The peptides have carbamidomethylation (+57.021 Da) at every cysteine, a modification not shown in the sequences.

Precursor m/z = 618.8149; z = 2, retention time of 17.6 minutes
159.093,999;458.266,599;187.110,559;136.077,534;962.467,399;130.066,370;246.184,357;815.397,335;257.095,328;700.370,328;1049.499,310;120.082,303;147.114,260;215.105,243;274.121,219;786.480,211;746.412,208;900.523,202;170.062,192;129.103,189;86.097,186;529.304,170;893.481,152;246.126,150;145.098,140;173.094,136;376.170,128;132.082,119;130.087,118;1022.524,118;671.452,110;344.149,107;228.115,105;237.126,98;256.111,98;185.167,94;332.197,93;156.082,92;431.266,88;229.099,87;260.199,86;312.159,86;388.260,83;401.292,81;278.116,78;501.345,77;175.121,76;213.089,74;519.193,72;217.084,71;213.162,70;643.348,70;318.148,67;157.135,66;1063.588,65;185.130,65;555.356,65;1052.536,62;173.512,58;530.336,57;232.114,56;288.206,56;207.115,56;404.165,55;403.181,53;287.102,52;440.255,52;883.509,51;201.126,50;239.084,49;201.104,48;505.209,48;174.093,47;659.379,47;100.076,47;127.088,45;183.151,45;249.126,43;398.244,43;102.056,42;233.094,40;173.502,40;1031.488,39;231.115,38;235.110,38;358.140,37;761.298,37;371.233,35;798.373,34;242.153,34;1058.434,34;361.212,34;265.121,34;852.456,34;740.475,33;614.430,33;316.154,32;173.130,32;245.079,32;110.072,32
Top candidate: DVEFSEVVNAK
ID confidence: 0.99
Modified residues: none
Calculated monoisotopic mass: 1235.6034 Da
Error: +9.6 ppm
Explained intensity: 21%
Protein match: CCR4-associated factor 16 (CAF16, P43569)
Location: 236-246
Species: Saccharomyces cerevisiae
Observed mass: 1235.615 Da
Order not shown by the fragments: D1-V2, N9-A10
Assignments:
* 187.110 = a2
* 120.082 = imm(F)
* 147.114 = y1
* 215.105 = b2
* 746.412 = y7
* 129.103 = y1-H2O
* 893.481 = y8
* 130.087 = y1-NH3
* 1022.524 = y9
* 344.149 = b3
* 332.197 = y3
* 431.266 = y4
* 530.336 = y5
* 201.126 = y2-NH3
* 659.379 = y6
* 102.056 = imm(E)
* 316.154 = a3
Looks chimeric with: WSFDGNAPDVK, charge 2, m/z 618.29; its peaks: y2 246.184, b2 274.121, y3 361.212, y4 458.266, y5 529.304, y6 643.348, y7 700.370, y8 815.397, y9 962.467, y10 1049.499

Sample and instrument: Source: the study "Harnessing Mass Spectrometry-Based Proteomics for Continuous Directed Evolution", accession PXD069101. Species of origin: Saccharomyces cerevisiae. The sample: method: nano C18 LC, Orbitrap Fusion DDA, label-free. Enzyme: trypsin. Fragmentation type: HCD.